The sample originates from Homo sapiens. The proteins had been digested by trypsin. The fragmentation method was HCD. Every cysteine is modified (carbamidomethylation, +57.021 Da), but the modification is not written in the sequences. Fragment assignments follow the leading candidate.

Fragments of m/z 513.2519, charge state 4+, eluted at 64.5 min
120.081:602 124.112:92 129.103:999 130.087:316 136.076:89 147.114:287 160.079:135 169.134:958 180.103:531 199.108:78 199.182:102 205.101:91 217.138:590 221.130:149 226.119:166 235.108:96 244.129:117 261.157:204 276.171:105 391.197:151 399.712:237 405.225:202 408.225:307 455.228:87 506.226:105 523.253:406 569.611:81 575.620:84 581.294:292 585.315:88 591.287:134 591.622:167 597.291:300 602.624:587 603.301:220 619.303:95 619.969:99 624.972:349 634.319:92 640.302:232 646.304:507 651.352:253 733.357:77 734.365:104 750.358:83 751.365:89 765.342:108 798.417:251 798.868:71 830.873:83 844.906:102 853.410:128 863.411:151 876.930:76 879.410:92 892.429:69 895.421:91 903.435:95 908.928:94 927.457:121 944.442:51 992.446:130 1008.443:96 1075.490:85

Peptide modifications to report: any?
Yes, the peptide is modified: oxidation on M8.

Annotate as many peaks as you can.
  147.11 y1
  261.16 y2
  408.23 y3
  523.25 y4
  651.35 y5
  798.42 y6
  399.71 y6^2+
  927.46 y7
  903.44 y14^2+
  602.62 y14^3+
  646.30 y15^3+
  895.42 b14^2+
  129.10 y1-18
  130.09 y1-17
  244.13 y2-17
  391.20 y3-17
  506.23 y4-17
  634.32 y5-17
  455.23 y7-18^2+
  217.14 a2
  199.11 int. PT
  276.17 int. FK
  405.23 int. TFR
  120.08 imm. F

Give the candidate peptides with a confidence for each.
- IMTFRPTM[+15.9949]EEFKDFNK | 90%
- IM[+15.9949]TFRPTMEEFKDFNK | 5%